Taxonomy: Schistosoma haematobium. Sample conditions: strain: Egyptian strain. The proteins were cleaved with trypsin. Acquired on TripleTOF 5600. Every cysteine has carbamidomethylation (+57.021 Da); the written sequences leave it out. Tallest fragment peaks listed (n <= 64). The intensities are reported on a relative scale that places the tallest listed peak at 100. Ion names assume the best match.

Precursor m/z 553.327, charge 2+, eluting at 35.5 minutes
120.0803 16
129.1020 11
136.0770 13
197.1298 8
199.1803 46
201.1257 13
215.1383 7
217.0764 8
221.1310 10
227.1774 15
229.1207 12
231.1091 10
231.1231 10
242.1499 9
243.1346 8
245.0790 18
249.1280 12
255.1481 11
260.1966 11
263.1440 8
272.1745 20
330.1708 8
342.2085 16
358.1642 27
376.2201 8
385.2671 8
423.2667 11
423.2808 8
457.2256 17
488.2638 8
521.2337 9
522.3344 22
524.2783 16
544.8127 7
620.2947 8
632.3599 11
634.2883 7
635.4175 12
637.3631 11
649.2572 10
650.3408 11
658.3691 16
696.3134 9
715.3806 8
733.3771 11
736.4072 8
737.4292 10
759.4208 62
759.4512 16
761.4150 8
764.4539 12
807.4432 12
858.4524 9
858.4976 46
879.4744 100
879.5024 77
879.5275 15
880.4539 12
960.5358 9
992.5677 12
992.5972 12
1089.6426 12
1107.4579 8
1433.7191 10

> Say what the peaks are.
129.1020 y1-H2O, 136.0770 imm(Y), 199.1803 a2, 227.1774 b2, 260.1966 y2, 342.2085 b3, 358.1642 internal LDE, 423.2667 y3, 488.2638 y8-NH3(2+), 522.3344 y4, 544.8127 precursor-NH3(2+), 635.4175 y5, 764.4539 y6, 879.4744 y7, 992.5677 y8

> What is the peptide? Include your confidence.
LLDEIVYIK
Assignment confidence: secure
Alternatives: none found

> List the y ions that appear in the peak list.
y2, y3, y4, y5, y6, y7 and y8.

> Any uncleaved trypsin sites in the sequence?
None present.

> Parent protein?
Thiamin pyrophosphokinase 1 (TPK1, A0A095A369), residues 94 to 102.